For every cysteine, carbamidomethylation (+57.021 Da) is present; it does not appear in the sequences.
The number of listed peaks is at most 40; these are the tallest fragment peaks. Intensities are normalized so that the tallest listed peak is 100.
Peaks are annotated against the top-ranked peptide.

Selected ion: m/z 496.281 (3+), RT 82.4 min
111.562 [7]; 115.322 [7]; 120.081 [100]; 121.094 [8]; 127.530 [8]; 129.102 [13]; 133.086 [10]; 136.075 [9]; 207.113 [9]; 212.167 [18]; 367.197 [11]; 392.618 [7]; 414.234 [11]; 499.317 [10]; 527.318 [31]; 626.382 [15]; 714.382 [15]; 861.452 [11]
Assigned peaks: y6 714.382, y7 861.452, b4 414.234, b5 527.318, b6 626.382, y1-18 129.102, imm(F) 120.081, imm(Y) 136.075
Candidate: KGDILVFSYIGFK
Est. probability: 0.90
Chemical formula: C73H111N15O18; Monoisotopic mass: 1485.8232 Da; Share of listed intensity explained: 68%; Bonds covered: 4 of 12

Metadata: Sample conditions: organism: human gut metagenome; material: feces; clinical group: healthy; extract: protein fraction from sequential DNA/RNA/protein extraction, in-gel tryptic digest. The peptides result from digestion with trypsin. The mass spectrometer used for acquisition was Q Exactive HF.